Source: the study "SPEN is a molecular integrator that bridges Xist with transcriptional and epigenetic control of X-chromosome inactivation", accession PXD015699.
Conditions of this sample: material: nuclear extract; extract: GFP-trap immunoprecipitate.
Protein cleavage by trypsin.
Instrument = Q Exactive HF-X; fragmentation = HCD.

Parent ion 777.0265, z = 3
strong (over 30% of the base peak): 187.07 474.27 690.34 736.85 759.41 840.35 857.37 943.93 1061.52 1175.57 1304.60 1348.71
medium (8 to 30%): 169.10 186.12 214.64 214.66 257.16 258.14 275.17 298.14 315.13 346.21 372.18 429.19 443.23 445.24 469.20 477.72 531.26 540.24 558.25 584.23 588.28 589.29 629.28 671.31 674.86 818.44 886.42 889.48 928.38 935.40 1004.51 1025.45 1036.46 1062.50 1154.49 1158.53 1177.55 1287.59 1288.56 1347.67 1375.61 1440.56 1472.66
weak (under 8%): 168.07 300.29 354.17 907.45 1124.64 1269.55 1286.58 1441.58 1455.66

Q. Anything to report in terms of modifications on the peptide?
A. None.

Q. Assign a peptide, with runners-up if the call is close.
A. ADAGKDANNPAENGDAKTDQAQK (prob. 99%)

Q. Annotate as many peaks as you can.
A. int PA (169.10), int GK (186.12), b2 (187.07), y2-H2O (257.16), y2-NH3 (258.14), y2 (275.17), int PAE (298.14), b4 (315.13), y3 (346.21), b9++ (429.19), b5 (443.23), y8++ (445.24), b10-NH3++ (469.20), y4 (474.27), b10++ (477.72), y10++ (531.26), b6-H2O (540.24), b6 (558.25), int PAENGD (584.23), y11++ (588.28), y5 (589.29), y6 (690.34), y14++ (736.85), y7 (818.44), b9-NH3 (840.35), b9 (857.37), y17++ (886.42), y8 (889.48), y18++ (943.93), y9 (1004.51), b11 (1025.45), y10 (1061.52), y11-NH3 (1158.53), y11 (1175.57), y12-H2O (1286.58), y12-NH3 (1287.59), y12 (1304.60), y14-NH3 (1455.66)

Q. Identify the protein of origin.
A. Non-histone chromosomal protein HMG-17 (Hmgn2, P09602), residues 60 to 82.